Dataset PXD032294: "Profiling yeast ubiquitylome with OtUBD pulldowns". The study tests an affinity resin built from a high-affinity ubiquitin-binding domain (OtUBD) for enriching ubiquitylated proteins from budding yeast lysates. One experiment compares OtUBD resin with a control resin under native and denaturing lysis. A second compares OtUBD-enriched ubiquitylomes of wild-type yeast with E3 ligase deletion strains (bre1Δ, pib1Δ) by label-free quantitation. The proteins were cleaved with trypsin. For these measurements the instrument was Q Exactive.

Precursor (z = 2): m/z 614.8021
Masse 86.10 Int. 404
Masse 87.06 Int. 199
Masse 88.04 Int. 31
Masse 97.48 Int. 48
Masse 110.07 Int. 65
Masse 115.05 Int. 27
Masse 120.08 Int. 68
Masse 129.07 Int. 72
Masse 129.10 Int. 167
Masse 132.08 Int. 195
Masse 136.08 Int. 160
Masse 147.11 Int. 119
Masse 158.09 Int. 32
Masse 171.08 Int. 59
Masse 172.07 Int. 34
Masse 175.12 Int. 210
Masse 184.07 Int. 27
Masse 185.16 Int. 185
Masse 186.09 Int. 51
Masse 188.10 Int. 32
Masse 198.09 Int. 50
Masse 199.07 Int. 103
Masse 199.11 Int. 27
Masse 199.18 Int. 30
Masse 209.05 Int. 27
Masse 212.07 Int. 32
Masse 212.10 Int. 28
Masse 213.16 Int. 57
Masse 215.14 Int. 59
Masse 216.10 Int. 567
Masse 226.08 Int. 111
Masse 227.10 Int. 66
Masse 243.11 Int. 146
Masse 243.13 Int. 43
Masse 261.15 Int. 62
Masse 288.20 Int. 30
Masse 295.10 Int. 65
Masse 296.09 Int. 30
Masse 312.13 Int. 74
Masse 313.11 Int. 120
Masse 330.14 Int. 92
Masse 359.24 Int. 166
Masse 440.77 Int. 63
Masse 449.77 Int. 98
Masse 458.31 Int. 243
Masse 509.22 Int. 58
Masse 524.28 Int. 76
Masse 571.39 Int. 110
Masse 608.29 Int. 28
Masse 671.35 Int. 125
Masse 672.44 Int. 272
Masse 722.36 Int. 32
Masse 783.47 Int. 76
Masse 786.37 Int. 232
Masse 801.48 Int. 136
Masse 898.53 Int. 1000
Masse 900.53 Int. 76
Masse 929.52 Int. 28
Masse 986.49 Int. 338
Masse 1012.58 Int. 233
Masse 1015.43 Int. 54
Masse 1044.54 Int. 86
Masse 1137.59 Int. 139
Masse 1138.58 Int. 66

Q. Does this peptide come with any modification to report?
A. No, there is none to report.

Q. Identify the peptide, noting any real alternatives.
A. NQSIDFSYVR (confidence 0.99)

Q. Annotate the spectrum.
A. 86.10 (Imm-L/I); 87.06 (a1); 88.04 (Imm-D); 120.08 (Imm-F); 136.08 (Imm-Y); 158.09 (y1-NH3); 175.12 (y1); 226.08 (b2-NH3); 243.11 (b2); 312.13 (b3-H2O); 313.11 (b3-NH3); 330.14 (b3); 524.28 (y4); 671.35 (y5); 786.37 (y6); 986.49 (y8)

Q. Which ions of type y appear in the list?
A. y1, y4, y5, y6 and y8.

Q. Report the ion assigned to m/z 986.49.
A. m/z 986.49 corresponds to y8, i.e. the last 8 residues (SIDFSYVR), charge 1+.

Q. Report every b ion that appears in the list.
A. b2 and b3.

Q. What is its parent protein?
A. Uncharacterized protein IRC8 (IRC8, P47046), residues 688 to 697.